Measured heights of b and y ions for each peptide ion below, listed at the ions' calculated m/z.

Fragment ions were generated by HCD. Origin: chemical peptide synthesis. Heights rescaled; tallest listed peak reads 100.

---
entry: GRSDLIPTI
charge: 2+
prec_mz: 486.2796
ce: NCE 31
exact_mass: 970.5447
ms2:
  - {mz: 132.102, intensity: 7, label: "y1"}
  - {mz: 214.130, intensity: 1, label: "b2"}
  - {mz: 233.150, intensity: 16, label: "y2"}
  - {mz: 265.140, intensity: 1, label: "b5^2"}
  - {mz: 301.162, intensity: 1, label: "b3"}
  - {mz: 321.682, intensity: 1, label: "b6^2"}
  - {mz: 330.202, intensity: 40, label: "y3"}
  - {mz: 370.208, intensity: 1, label: "b7^2"}
  - {mz: 416.189, intensity: 24, label: "b4"}
  - {mz: 420.732, intensity: 1, label: "b8^2"}
  - {mz: 443.286, intensity: 1, label: "y4"}
  - {mz: 529.273, intensity: 62, label: "b5"}
  - {mz: 642.357, intensity: 100, label: "b6"}
  - {mz: 739.410, intensity: 1, label: "b7"}
  - {mz: 840.457, intensity: 7, label: "b8"}

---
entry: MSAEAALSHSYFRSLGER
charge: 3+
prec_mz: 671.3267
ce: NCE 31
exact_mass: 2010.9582
ms2:
  - {mz: 175.119, intensity: 23, label: "y1"}
  - {mz: 181.095, intensity: 3, label: "y3^2"}
  - {mz: 219.080, intensity: 17, label: "b2"}
  - {mz: 290.117, intensity: 5, label: "b3"}
  - {mz: 419.159, intensity: 6, label: "b4"}
  - {mz: 514.270, intensity: 5, label: "y8^2"}
  - {mz: 557.786, intensity: 6, label: "y9^2"}
  - {mz: 626.315, intensity: 22, label: "y10^2"}
  - {mz: 669.831, intensity: 50, label: "y11^2"}
  - {mz: 726.373, intensity: 61, label: "y12^2"}
  - {mz: 761.892, intensity: 90, label: "y13^2"}
  - {mz: 797.410, intensity: 100, label: "y14^2"}
  - {mz: 861.932, intensity: 65, label: "y15^2"}
  - {mz: 897.450, intensity: 86, label: "y16^2"}
  - {mz: 919.431, intensity: 5, label: "b17^2"}
  - {mz: 940.966, intensity: 87, label: "y17^2"}

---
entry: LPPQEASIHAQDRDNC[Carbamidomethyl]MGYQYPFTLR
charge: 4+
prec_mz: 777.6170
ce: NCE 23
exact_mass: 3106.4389
ms2:
  - {mz: 175.119, intensity: 4, label: "y1"}
  - {mz: 211.144, intensity: 38, label: "b2"}
  - {mz: 288.203, intensity: 1, label: "y2"}
  - {mz: 317.190, intensity: 11, label: "y5^2"}
  - {mz: 389.251, intensity: 2, label: "y3"}
  - {mz: 398.721, intensity: 4, label: "y6^2"}
  - {mz: 487.259, intensity: 1, label: "b9^2"}
  - {mz: 633.372, intensity: 33, label: "y5"}
  - {mz: 638.313, intensity: 1, label: "y10^2"}
  - {mz: 674.304, intensity: 3, label: "b18^3"}
  - {mz: 722.371, intensity: 2, label: "b13^2"}
  - {mz: 728.658, intensity: 2, label: "b19^3"}
  - {mz: 771.344, intensity: 8, label: "b20^3"}
  - {mz: 796.435, intensity: 14, label: "y6"}
  - {mz: 891.404, intensity: 3, label: "y22^3"}
  - {mz: 924.494, intensity: 7, label: "y7"}
  - {mz: 934.090, intensity: 4, label: "y23^3"}
  - {mz: 966.441, intensity: 100, label: "y24^3"}
  - {mz: 1010.952, intensity: 2, label: "b18^2"}
  - {mz: 1032.457, intensity: 2, label: "y16^2"}
  - {mz: 1067.975, intensity: 5, label: "y17^2"}
  - {mz: 1092.484, intensity: 3, label: "b19^2"}
  - {mz: 1136.505, intensity: 5, label: "y18^2"}
  - {mz: 1144.579, intensity: 3, label: "y9"}
  - {mz: 1156.513, intensity: 3, label: "b20^2"}
  - {mz: 1236.563, intensity: 2, label: "y20^2"}
  - {mz: 1238.044, intensity: 2, label: "b21^2"}
  - {mz: 1336.603, intensity: 2, label: "y22^2"}

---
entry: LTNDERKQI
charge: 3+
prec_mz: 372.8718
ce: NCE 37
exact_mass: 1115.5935
ms2:
  - {mz: 132.102, intensity: 24, label: "y1"}
  - {mz: 215.139, intensity: 9, label: "b2"}
  - {mz: 260.160, intensity: 8, label: "y2"}
  - {mz: 337.203, intensity: 6, label: "y5^2"}
  - {mz: 388.255, intensity: 10, label: "y3"}
  - {mz: 394.717, intensity: 8, label: "y6^2"}
  - {mz: 451.738, intensity: 5, label: "y7^2"}
  - {mz: 544.357, intensity: 35, label: "y4"}
  - {mz: 673.399, intensity: 100, label: "y5"}
  - {mz: 788.426, intensity: 93, label: "y6"}
  - {mz: 902.469, intensity: 28, label: "y7"}